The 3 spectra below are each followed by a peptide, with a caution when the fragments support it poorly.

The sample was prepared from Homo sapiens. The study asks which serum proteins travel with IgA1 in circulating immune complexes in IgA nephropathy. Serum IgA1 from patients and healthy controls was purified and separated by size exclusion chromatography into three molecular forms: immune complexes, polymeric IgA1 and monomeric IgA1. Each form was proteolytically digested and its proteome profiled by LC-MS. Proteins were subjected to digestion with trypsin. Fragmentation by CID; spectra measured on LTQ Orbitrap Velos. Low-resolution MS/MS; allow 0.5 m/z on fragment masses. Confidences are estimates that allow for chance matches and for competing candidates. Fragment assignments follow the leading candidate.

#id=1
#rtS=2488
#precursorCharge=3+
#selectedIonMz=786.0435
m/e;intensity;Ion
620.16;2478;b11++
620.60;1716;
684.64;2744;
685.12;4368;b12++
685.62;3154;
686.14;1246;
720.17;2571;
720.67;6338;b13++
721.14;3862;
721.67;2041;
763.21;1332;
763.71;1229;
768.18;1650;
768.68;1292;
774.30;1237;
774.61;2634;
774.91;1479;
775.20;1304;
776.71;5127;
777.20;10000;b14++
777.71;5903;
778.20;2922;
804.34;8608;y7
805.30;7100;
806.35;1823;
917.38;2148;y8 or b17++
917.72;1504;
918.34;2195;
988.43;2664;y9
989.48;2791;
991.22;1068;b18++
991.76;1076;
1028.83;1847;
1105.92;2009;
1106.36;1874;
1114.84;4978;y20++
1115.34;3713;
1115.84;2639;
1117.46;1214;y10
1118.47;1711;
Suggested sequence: KGETFSC[+45.9877]M[+15.9949]VGHEALPLAFTQK
Match probability: 0.90
Other contenders: none

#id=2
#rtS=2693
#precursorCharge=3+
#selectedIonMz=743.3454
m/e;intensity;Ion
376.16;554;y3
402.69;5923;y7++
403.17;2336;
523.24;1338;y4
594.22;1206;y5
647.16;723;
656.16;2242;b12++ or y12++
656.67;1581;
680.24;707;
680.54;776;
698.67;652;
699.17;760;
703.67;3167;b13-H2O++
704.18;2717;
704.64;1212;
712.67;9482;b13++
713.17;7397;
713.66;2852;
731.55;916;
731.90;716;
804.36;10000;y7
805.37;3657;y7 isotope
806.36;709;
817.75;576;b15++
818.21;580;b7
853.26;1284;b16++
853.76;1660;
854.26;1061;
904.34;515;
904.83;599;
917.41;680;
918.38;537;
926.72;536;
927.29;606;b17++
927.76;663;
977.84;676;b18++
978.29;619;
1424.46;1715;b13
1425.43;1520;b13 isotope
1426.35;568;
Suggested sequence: GETFSC[+45.9877]M[+15.9949]VGHEALPLAFTQK
Match probability: 0.85
Other contenders: something else [0.15]

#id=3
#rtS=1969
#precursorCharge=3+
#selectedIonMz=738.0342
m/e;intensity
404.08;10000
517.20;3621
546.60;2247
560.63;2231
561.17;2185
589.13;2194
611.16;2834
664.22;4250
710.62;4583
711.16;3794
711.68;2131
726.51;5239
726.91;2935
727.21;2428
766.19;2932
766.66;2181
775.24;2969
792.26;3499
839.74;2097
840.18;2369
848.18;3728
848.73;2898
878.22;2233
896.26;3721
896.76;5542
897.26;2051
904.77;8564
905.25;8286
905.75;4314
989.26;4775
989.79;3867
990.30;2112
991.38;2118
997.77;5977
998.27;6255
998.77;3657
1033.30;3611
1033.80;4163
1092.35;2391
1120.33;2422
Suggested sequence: not identified